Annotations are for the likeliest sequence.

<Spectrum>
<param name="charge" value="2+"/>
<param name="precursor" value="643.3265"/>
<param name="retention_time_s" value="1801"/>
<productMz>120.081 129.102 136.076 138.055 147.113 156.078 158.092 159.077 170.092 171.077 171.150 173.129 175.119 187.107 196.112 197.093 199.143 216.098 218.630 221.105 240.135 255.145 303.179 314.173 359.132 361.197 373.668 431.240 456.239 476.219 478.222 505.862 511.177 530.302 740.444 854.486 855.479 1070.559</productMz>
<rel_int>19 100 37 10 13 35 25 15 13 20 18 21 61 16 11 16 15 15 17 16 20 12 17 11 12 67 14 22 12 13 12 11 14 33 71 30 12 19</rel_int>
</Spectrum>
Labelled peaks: y6 at 740.444; y1 at 175.119; y4 at 530.302; y7 at 854.486; y1-NH3 at 158.092; y3 at 431.240; y9 at 1070.559; y2 at 303.179; b2 at 216.098
Peptide candidates:
1. QSTDNPLVQQR	99%
PTMs: none
Chemical formula: C52H88N18O20
Explained intensity: 33%
Cleavages seen: 7 of 10
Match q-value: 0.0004

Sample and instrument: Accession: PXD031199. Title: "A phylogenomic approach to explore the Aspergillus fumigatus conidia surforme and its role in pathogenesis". Trypsin shaving of the conidial surface of four Aspergillus species (A. fumigatus, A. fischeri, A. oerlinghausenensis, A. lentulus) in resting and swollen (4 h germinated) conidia. The aim is to find surface proteins unique to A. fumigatus. Three biological replicates per species. Experimental condition: material: conidial surface peptides (trypsin shaving); medium: potato dextrose agar. The peptides result from digestion with trypsin. Data were collected on Q Exactive HF.